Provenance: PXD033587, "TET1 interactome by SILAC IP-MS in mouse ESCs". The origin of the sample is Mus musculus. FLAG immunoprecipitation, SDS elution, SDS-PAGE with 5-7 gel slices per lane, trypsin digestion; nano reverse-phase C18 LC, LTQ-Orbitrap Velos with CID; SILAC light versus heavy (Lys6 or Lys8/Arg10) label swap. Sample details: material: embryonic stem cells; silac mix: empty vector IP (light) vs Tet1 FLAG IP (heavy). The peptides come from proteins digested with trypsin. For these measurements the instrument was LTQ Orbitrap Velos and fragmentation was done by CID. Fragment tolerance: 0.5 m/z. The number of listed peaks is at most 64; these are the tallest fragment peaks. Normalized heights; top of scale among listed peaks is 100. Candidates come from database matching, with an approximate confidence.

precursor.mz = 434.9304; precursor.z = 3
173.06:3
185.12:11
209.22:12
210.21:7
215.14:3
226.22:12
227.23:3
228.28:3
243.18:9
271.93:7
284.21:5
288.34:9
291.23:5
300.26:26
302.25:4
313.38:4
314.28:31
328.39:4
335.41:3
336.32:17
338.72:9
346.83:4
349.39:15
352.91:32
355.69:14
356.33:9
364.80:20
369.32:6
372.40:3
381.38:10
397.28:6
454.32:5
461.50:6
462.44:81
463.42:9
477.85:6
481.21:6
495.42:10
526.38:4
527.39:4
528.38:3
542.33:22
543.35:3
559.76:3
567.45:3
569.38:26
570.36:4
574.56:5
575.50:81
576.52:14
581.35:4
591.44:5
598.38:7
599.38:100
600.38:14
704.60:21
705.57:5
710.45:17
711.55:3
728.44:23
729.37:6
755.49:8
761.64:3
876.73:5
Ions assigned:
m/z 185.12: y1+ +R(+10)
m/z 314.28: y2+ +E
m/z 542.33: y4+ +DL
m/z 599.38: y5+ +G
m/z 300.26: y5++
m/z 728.44: y6+ +E
m/z 364.80: y6++
m/z 477.85: y8++ +II
m/z 349.39: b3+ +K(+8)LV
m/z 462.44: b4+ +I
m/z 575.50: b5+ +I
m/z 288.34: b5++
m/z 704.60: b6+ +E
m/z 352.91: b6++
m/z 761.64: b7+ +G
m/z 381.38: b7++
m/z 876.73: b8+ +D
m/z 495.42: b9++ +L
m/z 581.35: y5-H2O+
m/z 710.45: y6-H2O+
m/z 463.42: b4+ iso1
m/z 543.35: y4+ iso1
m/z 576.52: b5+ iso1
m/z 600.38: y5+ iso1
m/z 705.57: b6+ iso1
m/z 711.55: y6-H2O+ iso1
m/z 729.37: y6+ iso1
Call: K(+8)LVIIEGDLER(+10), confident
Theoretical neutral mass: 1301.7674 Da
Intensity explained: 71%
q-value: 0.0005
Measured neutral mass: 1301.769 Da